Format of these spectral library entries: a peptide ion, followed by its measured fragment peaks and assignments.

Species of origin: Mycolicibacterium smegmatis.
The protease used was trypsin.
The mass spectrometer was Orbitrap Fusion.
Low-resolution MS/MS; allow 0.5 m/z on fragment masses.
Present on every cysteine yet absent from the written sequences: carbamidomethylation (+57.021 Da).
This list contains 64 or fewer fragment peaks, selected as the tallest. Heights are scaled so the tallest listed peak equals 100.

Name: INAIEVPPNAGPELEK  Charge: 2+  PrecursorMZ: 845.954
129.16 13 y1-H2O
136.13 12
157.16 12
173.23 8
175.09 32
183.09 13
185.26 43
186.18 20
187.11 9
201.00 8
213.07 8
228.16 44 b2
229.16 11
243.23 8
244.16 9
258.11 10 y2-H2O
282.20 11 b3-NH3
283.27 8
286.18 17
299.16 58 b3
300.08 14
342.13 10
359.15 9
361.17 9
367.23 14
384.32 13 a4
389.26 9 y3
398.32 10
413.31 8
428.25 27
432.24 20
474.15 8
492.37 8
517.23 8
524.33 12 b5-NH3
527.19 27
533.75 40
541.29 8 b5
566.97 9
568.11 9
615.33 11 y5
672.41 11 y6
673.29 11
743.37 14 y7
753.86 37
776.36 8
804.05 16
814.65 8
816.49 9 b8-H2O
832.62 9
902.41 11
905.44 11
906.43 11
954.41 13 y9
955.71 12
985.67 12
1033.58 9
1034.62 10
1035.43 8
1042.32 12
1051.58 100 y10
1052.57 62 y10 isotope
1150.64 8 y11
1151.74 12
Assignment confidence: 0.99

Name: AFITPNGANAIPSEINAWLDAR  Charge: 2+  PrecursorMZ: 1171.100
120.20 6 imm. F
129.09 13
147.14 7
159.16 6 imm. W
175.21 12 y1
183.21 6
185.12 6
187.14 5
191.12 11 a2
212.10 9
215.15 12
219.16 20 b2
227.15 9
228.10 8
246.21 36 y2
269.18 9
284.13 10
286.24 7
314.16 9 b3-H2O
332.17 9 b3
333.21 12
338.16 6
340.21 12
361.22 7 y3
370.23 6
409.26 11
411.28 6
427.26 8
433.25 10 b4
437.21 13
453.31 11
454.26 7
462.96 6
508.25 17
520.23 9
525.29 25
530.22 8 b5
531.27 9
533.36 7
548.33 15
583.31 6
600.44 6
605.34 31
609.36 5
610.34 7
626.33 9 b6-H2O
638.42 7
646.48 7
660.47 6 y5
690.42 22
691.47 6
718.38 34
719.23 9
789.50 6
817.52 34
818.53 6
846.43 7
957.46 6 b10
958.54 10 y8
1072.73 10
1269.79 8
1271.71 100 y11
1272.65 33 y11 isotope
1384.73 6 y12
Assignment confidence: 0.99

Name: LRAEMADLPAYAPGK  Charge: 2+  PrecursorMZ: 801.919
129.14 15 y1-H2O
130.20 8
136.13 36 imm. Y
147.12 16 y1
155.08 10
157.13 6
159.09 8
169.06 14
170.95 7
173.10 9
175.11 13
186.15 7 y2-H2O
187.22 8 y2-NH3
201.15 6
204.16 19 y2
213.12 7
226.21 7
237.06 8
242.10 6 a2
267.12 9
283.16 8 y3-H2O
301.22 100 y3
302.28 16
304.23 10
332.09 11
370.13 9
372.16 18 y4
375.27 6
388.21 10
403.21 8
428.10 5
450.94 6
464.54 8
470.22 5 b4
481.29 5
499.41 6
559.98 7
630.41 7
643.36 6
663.09 6
699.35 5
715.51 6
726.20 5
760.42 9
787.52 37 b7
788.42 15 b7 isotope
795.15 6
900.43 30 b8
901.44 16 b8 isotope
943.63 6
946.52 7
1012.44 6
1019.79 5
1068.59 23 b10
1069.60 16 b10 isotope
1203.84 6
1204.61 10
1231.66 8 b11
1232.63 13
1274.70 19 a12
1275.72 17
1276.73 5
1302.65 21 b12
1303.71 34
Assignment confidence: 0.99

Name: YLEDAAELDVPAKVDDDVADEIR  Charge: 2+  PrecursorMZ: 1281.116
129.22 42
136.02 38
175.15 100 y1
185.09 59
213.10 32
244.08 27
249.08 47 a2
284.09 41
288.25 90 y2
296.24 30
315.12 34
316.04 25
350.05 31
361.09 32
369.15 45
370.03 26
417.28 60 y3
429.15 29
432.09 35
433.01 28
441.30 28
451.23 27
498.40 31
500.19 27
503.29 26 b4-H2O
521.09 31
522.38 27
531.39 49
570.39 25
592.30 29 b5
611.22 30
615.28 39
619.22 33
629.35 31
663.27 49 b6
677.37 32
702.43 63 y6
717.28 29
721.94 42 y13++
750.97 32
754.72 28
772.23 27
788.39 33
792.31 50 b7
812.39 45
817.57 56 y7
885.47 36 y16++
1020.57 36 b9
1021.58 29 b9 isotope
1047.49 30 y9
1060.48 34
1072.82 28
1075.75 33
1076.49 29
1083.03 26
1083.98 64
1085.04 32
1143.76 25
1261.58 36
1270.94 26
1322.69 26
1359.61 25
1383.41 26
1442.69 26 y13
Assignment confidence: 0.99